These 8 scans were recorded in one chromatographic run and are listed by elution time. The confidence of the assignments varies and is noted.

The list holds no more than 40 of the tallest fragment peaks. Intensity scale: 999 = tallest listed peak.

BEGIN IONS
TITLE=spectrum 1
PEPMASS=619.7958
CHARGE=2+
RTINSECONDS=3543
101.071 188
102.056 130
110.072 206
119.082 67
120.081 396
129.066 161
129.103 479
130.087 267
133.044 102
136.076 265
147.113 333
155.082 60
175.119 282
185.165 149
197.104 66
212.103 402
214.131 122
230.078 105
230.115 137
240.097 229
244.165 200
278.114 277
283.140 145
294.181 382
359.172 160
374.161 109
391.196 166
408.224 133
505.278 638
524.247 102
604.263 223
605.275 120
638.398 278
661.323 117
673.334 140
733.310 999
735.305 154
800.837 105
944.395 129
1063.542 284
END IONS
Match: GRC[Carbamidomethyl]PFDPNFK isolated at M+1 (almost certain, 99%)
Molecular formula: C55H80N16O15S
Calculated mass: 1236.5710 Da
Explained intensity: 53%
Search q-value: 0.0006
Annotated peaks:
ion	m/z
imm(F)	120.08
y(1)-H2O	129.10
y(1)-NH3	130.09
imm(C(cam))	133.04
y(1)	147.11
b(2)-NH3	197.10
internal-PN	212.10
b(2)	214.13
y(2)	294.18
internal-PNF	359.17
b(3)	374.16
y(3)-NH3	391.20
y(3)	408.22
y(4)	505.28
b(6)	733.31

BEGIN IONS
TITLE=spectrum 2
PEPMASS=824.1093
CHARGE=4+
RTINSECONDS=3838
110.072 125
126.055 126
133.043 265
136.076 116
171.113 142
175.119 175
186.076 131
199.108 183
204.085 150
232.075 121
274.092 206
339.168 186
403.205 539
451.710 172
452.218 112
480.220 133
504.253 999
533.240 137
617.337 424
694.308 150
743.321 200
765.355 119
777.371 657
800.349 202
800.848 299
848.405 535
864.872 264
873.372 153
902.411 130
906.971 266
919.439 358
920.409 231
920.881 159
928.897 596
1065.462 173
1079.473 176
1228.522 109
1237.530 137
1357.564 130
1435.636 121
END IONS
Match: AADAH[Oxidation]VDAHYYEQNEQPTGTC[Carbamidomethyl]AAC[Carbamidomethyl]ITGGNR (less likely, 15%) / AADAHVDAH[Oxidation]YYEQNEQPTGTC[Carbamidomethyl]AAC[Carbamidomethyl]ITGGNR (less likely, 15%)
Too few site-determining ions to place the modification firmly.
Annotated peaks, assuming the first:
ion	m/z
imm(H)	110.07
imm(C(cam))	133.04
imm(Y)	136.08
internal-PT-CO	171.11
y(1)	175.12
internal-PT	199.11
internal-C[Carbamidomethyl]A	232.08
y(4)	403.21
y(9)-NH3 2+	451.71
y(5)	504.25
y(6)	617.34
y(7)	777.37
y(8)	848.41
y(9)-NH3	902.41
y(9)	919.44
b(16)-H2O 2+	920.88
y(10)	1079.47
y(14)	1435.64

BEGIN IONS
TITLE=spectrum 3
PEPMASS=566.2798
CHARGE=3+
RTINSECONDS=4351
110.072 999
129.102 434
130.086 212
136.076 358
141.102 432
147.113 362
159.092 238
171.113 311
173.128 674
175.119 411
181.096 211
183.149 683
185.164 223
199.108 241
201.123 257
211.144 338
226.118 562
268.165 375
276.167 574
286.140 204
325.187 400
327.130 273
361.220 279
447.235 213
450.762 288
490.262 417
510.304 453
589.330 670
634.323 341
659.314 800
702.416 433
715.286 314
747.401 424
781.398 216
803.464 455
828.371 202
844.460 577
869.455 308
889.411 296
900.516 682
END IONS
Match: N[Deamidated]GGPNHHLPLPDNWK (more likely than not, 75%) / NGGPN[Deamidated]HHLPLPDNWK (less likely, 5%)
Too few site-determining ions to place the modification firmly.
Annotated peaks, assuming the first:
ion	m/z
imm(H)	110.07
y(1)-H2O	129.10
y(1)-NH3	130.09
y(1)	147.11
imm(W)	159.09
b(4)	327.13
y(3)	447.24
y(5)	659.31
b(7)	715.29
b(8)	828.37
y(7)	869.46

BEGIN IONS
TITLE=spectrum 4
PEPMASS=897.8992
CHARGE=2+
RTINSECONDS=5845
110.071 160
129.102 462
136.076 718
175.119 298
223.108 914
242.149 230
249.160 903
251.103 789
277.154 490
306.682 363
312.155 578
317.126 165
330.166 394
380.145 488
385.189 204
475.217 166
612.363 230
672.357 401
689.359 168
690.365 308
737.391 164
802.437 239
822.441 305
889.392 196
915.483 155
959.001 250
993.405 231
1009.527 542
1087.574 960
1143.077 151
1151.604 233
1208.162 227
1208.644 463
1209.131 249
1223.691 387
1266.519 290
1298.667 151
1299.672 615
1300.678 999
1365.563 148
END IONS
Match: QMGIVSWGEGC[Carbamidomethyl]DRDGK (more likely than not, 70%)
Annotated peaks:
ion	m/z
y(1)-H2O	129.10
b(3)	317.13
p-NH3 2+	889.39
y(9)	993.41
y(11)	1266.52
y(12)	1365.56

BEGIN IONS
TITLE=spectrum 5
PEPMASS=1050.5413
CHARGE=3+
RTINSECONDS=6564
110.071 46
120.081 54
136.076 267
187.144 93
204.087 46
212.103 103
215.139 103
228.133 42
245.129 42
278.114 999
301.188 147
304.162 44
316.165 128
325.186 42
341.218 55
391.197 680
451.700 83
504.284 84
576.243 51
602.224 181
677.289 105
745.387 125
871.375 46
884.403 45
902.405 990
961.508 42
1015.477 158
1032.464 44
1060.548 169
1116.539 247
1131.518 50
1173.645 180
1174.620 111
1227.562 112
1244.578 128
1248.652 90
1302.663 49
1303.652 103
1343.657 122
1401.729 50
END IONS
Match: YNILPKKDEFPFALEVQTLPQTC[Carbamidomethyl]DGPK isolated at M+1 (highly likely, 90%)
Molecular formula: C144H222N34O43S
Calculated mass: 3147.5951 Da
Explained intensity: 82%
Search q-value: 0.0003
Annotated peaks:
ion	m/z
imm(F)	120.08
imm(Y)	136.08
internal-TL-CO	187.14
internal-TL	215.14
internal-NI	228.13
internal-FP	245.13
b(2)	278.11
y(3)	301.19
internal-PFA	316.17
internal-NIL	341.22
b(3)	391.20
y(8) 2+	451.70
b(4)	504.28
y(5)	576.24
internal-PQTC[Carbamidomethyl]D	602.22
y(6)	677.29
internal-PKKDEF	745.39
y(8)-H2O	884.40
y(8)	902.41
y(9)	1015.48
y(10)	1116.54
y(11)-NH3	1227.56
y(11)	1244.58
b(10)	1248.65
y(12)	1343.66

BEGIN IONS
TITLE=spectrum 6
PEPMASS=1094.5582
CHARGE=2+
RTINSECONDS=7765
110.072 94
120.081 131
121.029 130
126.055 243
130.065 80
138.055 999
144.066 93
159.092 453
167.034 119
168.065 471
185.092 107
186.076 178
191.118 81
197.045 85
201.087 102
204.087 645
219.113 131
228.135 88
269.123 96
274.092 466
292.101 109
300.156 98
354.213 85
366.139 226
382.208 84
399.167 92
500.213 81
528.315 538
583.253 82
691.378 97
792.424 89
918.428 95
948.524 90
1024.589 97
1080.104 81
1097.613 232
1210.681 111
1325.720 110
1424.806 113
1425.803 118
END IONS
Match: AFITNFSMVIDGVTYPGNIK isolated at M+1 (about even, 50%) / AFITN[Deamidated]FSMVIDGVTYPGNIK (less likely, 25%)
Deamidation and a 13C precursor both add about 1 Da.
Annotated peaks, assuming the first:
ion	m/z
imm(F)	120.08
a(2)	191.12
b(2)	219.11
y(5)	528.32
y(6)	691.38
y(7)	792.42
y(9)	948.52

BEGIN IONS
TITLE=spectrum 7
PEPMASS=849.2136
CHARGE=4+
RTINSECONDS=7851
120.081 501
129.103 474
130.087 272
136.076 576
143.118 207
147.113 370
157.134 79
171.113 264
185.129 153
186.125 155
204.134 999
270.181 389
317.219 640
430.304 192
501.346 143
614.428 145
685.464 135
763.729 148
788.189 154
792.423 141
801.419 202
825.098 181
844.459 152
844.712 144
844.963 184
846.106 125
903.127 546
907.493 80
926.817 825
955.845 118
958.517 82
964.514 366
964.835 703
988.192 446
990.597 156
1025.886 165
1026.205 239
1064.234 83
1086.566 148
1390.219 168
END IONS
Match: AGDFLENHYRELRRPYTVAIAAYALALLGK isolated at M+2 (more likely than not, 80%) / AGDFLEN[Deamidated]HYRELRRPYTVAIAAYALALLGK isolated at M+1 (less likely, 5%)
Deamidation and a 13C precursor both add about 1 Da.
Annotated peaks, assuming the first:
ion	m/z
imm(F)	120.08
y(1)-H2O	129.10
y(1)-NH3	130.09
imm(Y)	136.08
internal-VA-CO	143.12
y(1)	147.11
internal-AI-CO	157.13
internal-VA	171.11
internal-AI	185.13
y(2)-H2O	186.13
y(2)	204.13
y(3)	317.22
y(4)	430.30
y(5)	501.35
y(6)	614.43
y(7)	685.46
b(19) 3+	763.73
b(20) 3+	801.42
b(21) 3+	825.10
p-NH3 4+	844.46
p-NH3 4+ 13C	844.71
p-NH3 4+ 13C2	844.96
b(23) 3+	903.13
b(24) 3+	926.82
b(25) 3+	964.51
b(26) 3+	988.19
y(10)	990.60
b(27) 3+	1025.89

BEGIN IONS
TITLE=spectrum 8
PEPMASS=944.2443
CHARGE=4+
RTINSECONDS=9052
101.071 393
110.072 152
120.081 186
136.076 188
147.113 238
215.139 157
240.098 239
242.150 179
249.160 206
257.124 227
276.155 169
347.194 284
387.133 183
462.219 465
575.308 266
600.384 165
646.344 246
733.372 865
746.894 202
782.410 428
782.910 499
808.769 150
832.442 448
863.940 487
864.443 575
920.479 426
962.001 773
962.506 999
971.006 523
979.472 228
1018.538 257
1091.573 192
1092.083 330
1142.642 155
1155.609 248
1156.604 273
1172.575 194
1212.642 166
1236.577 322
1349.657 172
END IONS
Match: YIFHSFIERLWAYLTIQQLLEQM[Oxidation]VSALDAEK isolated at M+2 (almost certain, 98%)
Molecular formula: C176H267N41O49S
Calculated mass: 3770.9382 Da
Explained intensity: 90%
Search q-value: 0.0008
Annotated peaks:
ion	m/z
imm(Q)	101.07
imm(H)	110.07
imm(F)	120.08
imm(Y)	136.08
y(1)	147.11
internal-LT	215.14
internal-IQ	242.15
a(2)	249.16
internal-QQ	257.12
y(2)	276.16
y(3)	347.19
y(4)	462.22
y(5)	575.31
y(6)	646.34
y(7)	733.37
b(11) 2+	746.89
b(12) 2+	782.41
b(12) 2+ 13C	782.91
y(8)	832.44
b(13) 2+	863.94
b(13) 2+ 13C	864.44
b(14) 2+	920.48
b(15)-H2O 2+	962.00
b(15)-H2O 2+ 13C	962.51
b(15) 2+	971.01
y(9)	979.47
b(16)-H2O 2+	1018.54
b(17) 2+	1091.57
b(17) 2+ 13C	1092.08
b(18) 2+	1155.61
y(11)-CH4SO	1172.58
y(11)	1236.58
y(12)	1349.66

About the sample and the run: Species listed for the study: Homo sapiens and Mus musculus. Experimental condition: material: exosomes from cell culture supernatant; extract: sequential ultracentrifugation, tryptic digest. The proteins were cleaved with trypsin. MS2 fragmentation method: HCD.